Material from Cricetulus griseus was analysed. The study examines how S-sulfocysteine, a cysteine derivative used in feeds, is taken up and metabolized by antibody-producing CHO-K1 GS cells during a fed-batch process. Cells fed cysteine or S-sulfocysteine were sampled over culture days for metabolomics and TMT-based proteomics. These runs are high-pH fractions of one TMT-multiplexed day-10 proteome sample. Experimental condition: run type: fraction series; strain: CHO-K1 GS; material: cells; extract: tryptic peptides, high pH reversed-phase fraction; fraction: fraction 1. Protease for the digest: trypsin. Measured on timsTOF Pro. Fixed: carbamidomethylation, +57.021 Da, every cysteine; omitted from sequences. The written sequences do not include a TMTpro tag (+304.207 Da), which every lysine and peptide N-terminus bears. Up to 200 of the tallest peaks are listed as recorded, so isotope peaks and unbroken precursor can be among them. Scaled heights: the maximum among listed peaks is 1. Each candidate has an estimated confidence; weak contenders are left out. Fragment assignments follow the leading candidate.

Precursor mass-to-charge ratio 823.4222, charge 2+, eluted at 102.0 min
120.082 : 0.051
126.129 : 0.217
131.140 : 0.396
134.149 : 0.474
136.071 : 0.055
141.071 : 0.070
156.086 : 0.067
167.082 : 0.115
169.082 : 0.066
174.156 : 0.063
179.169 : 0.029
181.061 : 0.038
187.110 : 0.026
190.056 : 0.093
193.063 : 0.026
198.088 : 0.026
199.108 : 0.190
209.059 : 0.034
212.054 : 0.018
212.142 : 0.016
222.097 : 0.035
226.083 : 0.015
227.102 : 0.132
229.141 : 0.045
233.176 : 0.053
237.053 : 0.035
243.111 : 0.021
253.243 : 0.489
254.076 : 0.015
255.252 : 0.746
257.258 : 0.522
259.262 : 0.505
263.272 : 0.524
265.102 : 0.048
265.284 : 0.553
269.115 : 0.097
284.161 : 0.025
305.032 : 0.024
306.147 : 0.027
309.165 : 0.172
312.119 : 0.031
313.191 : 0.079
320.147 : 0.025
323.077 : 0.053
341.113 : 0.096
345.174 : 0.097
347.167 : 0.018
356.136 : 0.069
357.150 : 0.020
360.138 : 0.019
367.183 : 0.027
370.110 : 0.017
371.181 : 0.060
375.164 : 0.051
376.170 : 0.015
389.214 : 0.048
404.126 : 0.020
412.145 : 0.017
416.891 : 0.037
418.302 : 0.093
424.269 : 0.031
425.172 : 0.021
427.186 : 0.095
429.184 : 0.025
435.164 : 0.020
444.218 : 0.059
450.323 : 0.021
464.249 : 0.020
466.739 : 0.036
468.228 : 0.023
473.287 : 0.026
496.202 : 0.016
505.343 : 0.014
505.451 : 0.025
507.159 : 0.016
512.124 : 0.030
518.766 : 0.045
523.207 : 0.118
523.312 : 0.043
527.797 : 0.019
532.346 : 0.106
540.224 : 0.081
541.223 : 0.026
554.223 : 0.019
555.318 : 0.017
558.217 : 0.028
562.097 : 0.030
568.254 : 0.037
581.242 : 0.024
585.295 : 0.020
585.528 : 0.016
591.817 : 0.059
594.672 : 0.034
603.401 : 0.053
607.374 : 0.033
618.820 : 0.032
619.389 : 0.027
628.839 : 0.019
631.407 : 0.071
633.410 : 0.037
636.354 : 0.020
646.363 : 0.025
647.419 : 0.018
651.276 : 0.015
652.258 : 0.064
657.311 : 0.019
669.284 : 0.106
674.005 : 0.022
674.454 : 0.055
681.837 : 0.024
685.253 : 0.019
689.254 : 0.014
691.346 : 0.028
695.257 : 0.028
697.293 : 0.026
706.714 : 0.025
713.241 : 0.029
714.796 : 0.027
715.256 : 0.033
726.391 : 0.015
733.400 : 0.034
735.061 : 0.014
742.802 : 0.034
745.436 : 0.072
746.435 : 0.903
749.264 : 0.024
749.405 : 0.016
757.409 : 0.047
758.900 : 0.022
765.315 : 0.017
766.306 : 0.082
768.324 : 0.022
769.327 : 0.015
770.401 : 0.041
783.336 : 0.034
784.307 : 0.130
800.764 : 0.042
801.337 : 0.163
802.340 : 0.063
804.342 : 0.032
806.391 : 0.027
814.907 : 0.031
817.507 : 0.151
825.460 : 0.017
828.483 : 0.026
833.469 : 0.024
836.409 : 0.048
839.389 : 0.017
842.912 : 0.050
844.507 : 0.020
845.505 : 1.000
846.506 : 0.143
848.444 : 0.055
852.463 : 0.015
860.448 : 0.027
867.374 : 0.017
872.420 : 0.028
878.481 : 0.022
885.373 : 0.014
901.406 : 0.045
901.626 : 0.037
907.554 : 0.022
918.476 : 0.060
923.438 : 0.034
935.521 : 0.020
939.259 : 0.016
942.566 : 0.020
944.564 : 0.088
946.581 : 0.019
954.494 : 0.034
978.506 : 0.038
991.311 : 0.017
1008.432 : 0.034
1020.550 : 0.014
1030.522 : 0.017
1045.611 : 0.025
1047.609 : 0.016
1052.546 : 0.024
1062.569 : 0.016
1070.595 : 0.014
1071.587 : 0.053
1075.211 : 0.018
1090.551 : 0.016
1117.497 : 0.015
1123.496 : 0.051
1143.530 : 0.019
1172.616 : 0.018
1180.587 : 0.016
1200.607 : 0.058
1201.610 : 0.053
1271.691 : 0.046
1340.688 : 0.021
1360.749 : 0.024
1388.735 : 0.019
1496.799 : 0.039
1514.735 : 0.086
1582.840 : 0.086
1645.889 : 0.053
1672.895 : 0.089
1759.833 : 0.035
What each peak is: 375.164 is y3 +NQN; 801.337 is y7; 418.302 is b1 +I; 532.346 is b2 +N; 631.407 is b3 +V; 746.435 is b4 +D; 845.505 is b5 +V; 942.566 is b6 +P; 1071.587 is b7 +E; 1271.691 is b9 +EA; 243.111 is y2-H2O; 357.150 is y3-H2O; 558.217 is y5-NH3; 783.336 is y7-H2O; 784.307 is y7-NH3; 828.483 is b5-NH3; 817.507 is a5; 814.907 is p-NH3++; 541.223 is PEEAN internal; 669.284 is PEEANQ internal; 126.129 is reporter ion; 131.140 is reporter ion; 134.149 is reporter ion; 376.170 is y3 iso1; 802.340 is y7 iso1; 846.506 is b5 iso1
Best hit: INVDVPEEANQN (high, 98%)
Mods: only the fixed ones
Molecular formula: C63[13C]7H113N17[15N]2O26
Bonds covered: 8 of 11